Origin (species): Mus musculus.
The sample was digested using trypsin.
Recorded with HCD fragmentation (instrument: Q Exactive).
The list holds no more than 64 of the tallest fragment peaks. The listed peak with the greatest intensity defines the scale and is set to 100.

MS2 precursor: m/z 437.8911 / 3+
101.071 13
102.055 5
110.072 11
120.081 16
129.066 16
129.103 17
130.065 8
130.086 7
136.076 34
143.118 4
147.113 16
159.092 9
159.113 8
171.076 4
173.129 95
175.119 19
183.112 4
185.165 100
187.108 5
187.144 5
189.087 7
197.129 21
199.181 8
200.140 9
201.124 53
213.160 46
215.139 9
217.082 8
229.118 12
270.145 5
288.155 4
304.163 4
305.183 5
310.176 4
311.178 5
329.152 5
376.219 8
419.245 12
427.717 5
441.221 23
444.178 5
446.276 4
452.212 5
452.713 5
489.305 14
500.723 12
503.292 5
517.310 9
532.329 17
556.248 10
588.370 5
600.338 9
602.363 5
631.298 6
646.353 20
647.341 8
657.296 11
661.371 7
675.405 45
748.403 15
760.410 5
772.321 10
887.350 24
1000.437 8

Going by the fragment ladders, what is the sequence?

Precursor at m/z 437.8911 and 3+, hence neutral mass 1310.651 Da.

y ladder from the C-terminus, baseline water + proton = 19.018:
y1 175.119: +156.101 = R
y2 304.163: +129.044 = E
y3 441.221: +137.058 = H
y4 556.248: +115.027 = maybe D
y5 657.296: +101.048 = T
y6 772.321: +115.025 = D
y7 887.350: +115.029 = D
y8 1000.437: +113.087 = L/I
Between the last y ion and the whole peptide (MH+): 311.22 = a gap that this step does not resolve

Reading, N- to C-terminus: (311.22 Da)LDDT(115.027 Da)HER (unresolved stretches are given as masses). L is written for L/I.

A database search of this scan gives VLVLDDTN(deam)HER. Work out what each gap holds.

311.22 Da is VLV, whose residues add up to 311.221.
115.027 Da is N(deam), whose residues add up to 115.027.
Whole peptide: calculated 1310.647 Da, measured 1310.651.

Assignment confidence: firm, 99%
Annotated peaks: 185.165 a2; 213.160 b2; 887.350 y7; 441.221 y3; 175.119 y1; 500.723 y8 2+; 657.296 y5; 110.072 immonium H; 772.321 y6; 556.248 y4; 1000.437 y8; 329.152 y5 2+; 102.055 immonium E; 444.178 y7 2+; 304.163 y2